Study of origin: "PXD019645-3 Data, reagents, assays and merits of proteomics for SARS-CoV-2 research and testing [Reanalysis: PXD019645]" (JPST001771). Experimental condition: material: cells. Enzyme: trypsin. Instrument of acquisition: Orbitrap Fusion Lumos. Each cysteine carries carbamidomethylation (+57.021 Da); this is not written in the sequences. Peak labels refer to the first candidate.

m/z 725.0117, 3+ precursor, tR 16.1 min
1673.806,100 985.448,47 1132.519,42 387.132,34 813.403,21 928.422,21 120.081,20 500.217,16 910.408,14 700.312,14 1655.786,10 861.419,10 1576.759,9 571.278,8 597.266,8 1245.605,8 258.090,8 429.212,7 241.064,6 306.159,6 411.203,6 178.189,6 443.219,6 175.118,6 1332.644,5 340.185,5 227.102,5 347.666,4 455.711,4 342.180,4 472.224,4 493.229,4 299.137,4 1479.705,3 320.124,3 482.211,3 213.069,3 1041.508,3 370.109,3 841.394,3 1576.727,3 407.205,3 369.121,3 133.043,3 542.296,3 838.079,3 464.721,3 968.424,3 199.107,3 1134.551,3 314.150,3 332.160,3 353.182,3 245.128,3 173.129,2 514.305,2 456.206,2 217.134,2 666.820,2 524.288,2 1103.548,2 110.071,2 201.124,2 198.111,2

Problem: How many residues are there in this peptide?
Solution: 18 residues long.

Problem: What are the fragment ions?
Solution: 175.118 is y1 +R | 306.159 is y2 +M | 443.219 is y3 +H | 571.278 is y4 +Q | 700.312 is y5 +E | 813.403 is y6 +L | 407.205 is y6++ | 464.721 is y7++ +D | 985.448 is y8 +G | 493.229 is y8++ | 1132.519 is y9 +F | 1332.644 is y11 +SL | 666.820 is y11++ | 1479.705 is y12 +F | 1576.759 is y13 +P | 1673.806 is y14 +P | 258.090 is b2 +CP | 387.132 is b3 +E | 500.217 is b4 +L | 597.266 is b5 +P | 841.394 is b7 +PF | 928.422 is b8 +S | 1041.508 is b9 +L | 1245.605 is b11 +FG | 455.711 is y7-H2O++ | 456.206 is y7-NH3++ | 968.424 is y8-NH3 | 1655.786 is y14-H2O | 369.121 is b3-H2O | 482.211 is b4-H2O | 910.408 is b8-H2O | 133.043 is a1 | 472.224 is a4 | 173.129 is internal SL-CO | 199.107 is internal PE-CO | 201.124 is internal SL | 217.134 is internal PF-CO | 227.102 is internal PE | 245.128 is internal PF | 314.150 is internal PFS-H2O | 320.124 is internal FGD | 332.160 is internal PFS | 340.185 is internal PEL | 342.180 is internal PPF | 429.212 is internal PPFS | 542.296 is internal PPFSL | 110.071 is imm(H) | 120.081 is imm(F)

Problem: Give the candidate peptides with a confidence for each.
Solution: CPELPPFSLFGDLEQHMR (prob. 99%)

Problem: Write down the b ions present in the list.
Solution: b2, b3, b4, b5, b7, b8, b9 and b11.